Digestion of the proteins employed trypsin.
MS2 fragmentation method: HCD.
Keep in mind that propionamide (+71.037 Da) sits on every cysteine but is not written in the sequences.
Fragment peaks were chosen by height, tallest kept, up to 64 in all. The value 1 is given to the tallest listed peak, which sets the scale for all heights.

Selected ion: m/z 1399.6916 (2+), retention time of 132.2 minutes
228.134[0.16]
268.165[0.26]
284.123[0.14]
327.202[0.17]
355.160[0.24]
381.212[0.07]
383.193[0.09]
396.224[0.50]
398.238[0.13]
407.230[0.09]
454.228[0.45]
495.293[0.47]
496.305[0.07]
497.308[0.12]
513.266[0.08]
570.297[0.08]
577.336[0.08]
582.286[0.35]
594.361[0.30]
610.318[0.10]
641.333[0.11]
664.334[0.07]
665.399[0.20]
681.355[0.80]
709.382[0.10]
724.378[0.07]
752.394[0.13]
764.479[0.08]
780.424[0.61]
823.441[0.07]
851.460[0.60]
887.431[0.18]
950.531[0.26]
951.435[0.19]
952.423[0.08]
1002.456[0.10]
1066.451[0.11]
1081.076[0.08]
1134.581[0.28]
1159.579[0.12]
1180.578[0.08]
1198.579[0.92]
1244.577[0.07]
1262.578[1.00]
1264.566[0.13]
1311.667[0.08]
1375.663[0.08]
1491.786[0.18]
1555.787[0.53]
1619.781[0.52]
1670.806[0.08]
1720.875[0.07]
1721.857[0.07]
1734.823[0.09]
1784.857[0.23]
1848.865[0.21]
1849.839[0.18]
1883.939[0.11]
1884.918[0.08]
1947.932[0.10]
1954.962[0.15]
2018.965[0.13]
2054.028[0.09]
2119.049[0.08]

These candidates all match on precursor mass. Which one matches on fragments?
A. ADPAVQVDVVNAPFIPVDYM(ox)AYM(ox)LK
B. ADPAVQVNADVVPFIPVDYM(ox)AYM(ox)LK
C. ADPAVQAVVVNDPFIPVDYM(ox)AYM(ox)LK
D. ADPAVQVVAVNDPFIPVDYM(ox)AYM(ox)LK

Answer: D, ADPAVQVVAVNDPFIPVDYM(ox)AYM(ox)LK. Matched b and y ions stand at 13 for A, 13 for B, 18 for C and 20 for D.

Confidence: 0.99
Explained peaks:
| m/z | ion |
|---|---|
| 407.230 | y3 |
| 570.297 | y4 |
| 641.333 | y5 |
| 951.435 | y7 |
| 1066.451 | y8 |
| 1262.578 | y10 |
| 1375.663 | y11 |
| 1619.781 | y13 |
| 1734.823 | y14 |
| 1848.865 | y15 |
| 1947.932 | y16 |
| 2018.965 | y17 |
| 284.123 | b3 |
| 355.160 | b4 |
| 454.228 | b5 |
| 582.286 | b6 |
| 681.355 | b7 |
| 780.424 | b8 |
| 851.460 | b9 |
| 950.531 | b10 |
| 577.336 | y5-CH4SO |
| 887.431 | y7-CH4SO |
| 1002.456 | y8-CH4SO |
| 1198.579 | y10-CH4SO |
| 1244.577 | y10-H2O |
| 1311.667 | y11-CH4SO |
| 1555.787 | y13-CH4SO |
| 1670.806 | y14-CH4SO |
| 1784.857 | y15-CH4SO |
| 1954.962 | y17-CH4SO |
| 2054.028 | y18-CH4SO |
| 664.334 | b7-NH3 |
| 228.134 | int(VQ) |
| 268.165 | int(PAV) |
| 327.202 | int(VQV) |
| 383.193 | int(DPAV) |
| 396.224 | int(PAVQ) |
| 398.238 | int(AVQV) |
| 495.293 | int(PAVQV) |
| 594.361 | int(PAVQVV) |